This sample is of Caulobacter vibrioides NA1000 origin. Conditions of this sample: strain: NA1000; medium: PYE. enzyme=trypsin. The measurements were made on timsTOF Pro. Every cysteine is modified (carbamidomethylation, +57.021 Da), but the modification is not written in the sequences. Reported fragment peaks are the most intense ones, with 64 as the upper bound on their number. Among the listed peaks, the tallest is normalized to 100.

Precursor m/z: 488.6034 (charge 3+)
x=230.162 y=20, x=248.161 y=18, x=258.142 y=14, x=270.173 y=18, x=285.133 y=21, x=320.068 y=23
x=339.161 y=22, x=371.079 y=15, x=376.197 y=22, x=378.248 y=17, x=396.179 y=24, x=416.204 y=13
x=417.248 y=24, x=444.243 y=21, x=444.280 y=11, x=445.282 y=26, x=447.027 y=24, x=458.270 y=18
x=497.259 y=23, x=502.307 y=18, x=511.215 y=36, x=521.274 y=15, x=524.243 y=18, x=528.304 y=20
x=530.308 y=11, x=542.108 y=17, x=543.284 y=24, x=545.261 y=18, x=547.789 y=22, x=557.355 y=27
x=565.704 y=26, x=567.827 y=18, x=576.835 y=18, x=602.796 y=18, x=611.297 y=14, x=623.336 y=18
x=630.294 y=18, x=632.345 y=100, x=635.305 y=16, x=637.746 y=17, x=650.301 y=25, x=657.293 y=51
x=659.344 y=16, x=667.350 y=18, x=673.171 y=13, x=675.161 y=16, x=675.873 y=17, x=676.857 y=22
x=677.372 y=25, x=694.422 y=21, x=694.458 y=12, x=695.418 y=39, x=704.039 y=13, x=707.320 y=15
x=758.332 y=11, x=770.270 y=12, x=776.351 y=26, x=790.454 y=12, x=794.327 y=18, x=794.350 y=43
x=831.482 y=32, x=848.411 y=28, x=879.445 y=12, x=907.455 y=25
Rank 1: LSGLDFHHLPVTK (99%)
Modifications: none; Elemental formula: C68H106N18O18; Theoretical neutral mass: 1462.7932 Da; Mass error: -3.3 ppm; Explained intensity: 24%; Backbone bonds with an ion: 9 of 12; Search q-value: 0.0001; Precursor neutral mass: 1462.788 Da; Order taken from the database: L4-F6, P10-V11
Annotated peaks:
x=230.162 y=20 <none>, x=248.161 y=18 <y2+>, x=258.142 y=14 <b3+>, x=270.173 y=18 <none>, x=285.133 y=21 <none>, x=320.068 y=23 <none>
x=339.161 y=22 <none>, x=371.079 y=15 <none>, x=376.197 y=22 <none>, x=378.248 y=17 <none>, x=396.179 y=24 <none>, x=416.204 y=13 <none>
x=417.248 y=24 <none>, x=444.243 y=21 <none>, x=444.280 y=11 <y4+>, x=445.282 y=26 <none>, x=447.027 y=24 <none>, x=458.270 y=18 <none>
x=497.259 y=23 <none>, x=502.307 y=18 <none>, x=511.215 y=36 <none>, x=521.274 y=15 <none>, x=524.243 y=18 <none>, x=528.304 y=20 <none>
x=530.308 y=11 <none>, x=542.108 y=17 <none>, x=543.284 y=24 <none>, x=545.261 y=18 <none>, x=547.789 y=22 <none>, x=557.355 y=27 <y5+>
x=565.704 y=26 <none>, x=567.827 y=18 <none>, x=576.835 y=18 <none>, x=602.796 y=18 <none>, x=611.297 y=14 <none>, x=623.336 y=18 <y11-H2O++>
x=630.294 y=18 <none>, x=632.345 y=100 <y11++>, x=635.305 y=16 <none>, x=637.746 y=17 <none>, x=650.301 y=25 <none>, x=657.293 y=51 <none>
x=659.344 y=16 <b12++>, x=667.350 y=18 <y12-NH3++>, x=673.171 y=13 <none>, x=675.161 y=16 <none>, x=675.873 y=17 <y12++>, x=676.857 y=22 <none>
x=677.372 y=25 <none>, x=694.422 y=21 <y6+>, x=694.458 y=12 <none>, x=695.418 y=39 <none>, x=704.039 y=13 <none>, x=707.320 y=15 <none>
x=758.332 y=11 <none>, x=770.270 y=12 <none>, x=776.351 y=26 <none>, x=790.454 y=12 <none>, x=794.327 y=18 <none>, x=794.350 y=43 <none>
x=831.482 y=32 <y7+>, x=848.411 y=28 <none>, x=879.445 y=12 <a8+>, x=907.455 y=25 <b8+>